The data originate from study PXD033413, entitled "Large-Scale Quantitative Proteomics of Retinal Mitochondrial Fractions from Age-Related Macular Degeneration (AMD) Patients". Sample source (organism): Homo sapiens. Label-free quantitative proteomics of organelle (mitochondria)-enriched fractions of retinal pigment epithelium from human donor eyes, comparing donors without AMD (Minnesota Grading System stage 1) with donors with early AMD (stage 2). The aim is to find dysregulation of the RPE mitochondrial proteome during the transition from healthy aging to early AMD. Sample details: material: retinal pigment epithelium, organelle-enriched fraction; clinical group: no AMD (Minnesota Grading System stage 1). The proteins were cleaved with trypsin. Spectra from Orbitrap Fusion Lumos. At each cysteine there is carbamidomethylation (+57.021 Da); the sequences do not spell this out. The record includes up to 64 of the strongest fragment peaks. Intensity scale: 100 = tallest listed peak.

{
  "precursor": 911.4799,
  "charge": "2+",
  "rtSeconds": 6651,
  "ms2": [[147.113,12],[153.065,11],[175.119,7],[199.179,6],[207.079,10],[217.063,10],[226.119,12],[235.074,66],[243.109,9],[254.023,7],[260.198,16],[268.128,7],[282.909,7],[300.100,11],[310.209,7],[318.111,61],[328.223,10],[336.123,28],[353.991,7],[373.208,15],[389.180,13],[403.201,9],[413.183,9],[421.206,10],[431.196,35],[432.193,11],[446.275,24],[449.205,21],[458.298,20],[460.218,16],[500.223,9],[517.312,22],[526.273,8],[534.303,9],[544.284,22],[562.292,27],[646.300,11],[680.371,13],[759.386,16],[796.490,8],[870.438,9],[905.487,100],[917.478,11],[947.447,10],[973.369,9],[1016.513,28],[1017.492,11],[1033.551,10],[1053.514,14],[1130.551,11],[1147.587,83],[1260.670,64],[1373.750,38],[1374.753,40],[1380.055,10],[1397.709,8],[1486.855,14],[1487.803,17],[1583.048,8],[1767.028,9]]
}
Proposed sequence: M(ox)STLLINQPQYAWLK
Est. probability: 0.99
PTMs: oxidation on M1; Formula: C84H132N20O23S; Calculated monoisotopic mass: 1820.9495 Da; Precursor mass error: -2.3 ppm; Cleavages seen: 12 of 14; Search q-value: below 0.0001; Precursor neutral mass: 1820.945 Da; Order not fixed by the main ion series: M1-S2, P9-Q10
Fragment assignments:
147.113	y1
207.079	a2
217.063	b2-H2O
226.119	QP internal
235.074	b2
243.109	NQ internal
260.198	y2
318.111	b3-H2O
328.223	TLL internal
336.123	b3
389.180	PQY internal
431.196	b4-H2O
446.275	y3
449.205	b4
460.218	PQYA internal
517.312	y4
544.284	b5-H2O
562.292	b5
646.300	PQYAW internal
680.371	y5
759.386	PQYAWL internal
905.487	y7
917.478	b8
1016.513	y8-NH3
1033.551	y8
1130.551	y9-NH3
1147.587	y9
1260.670	y10
1373.750	y11
1374.753	y11+i
1486.855	y12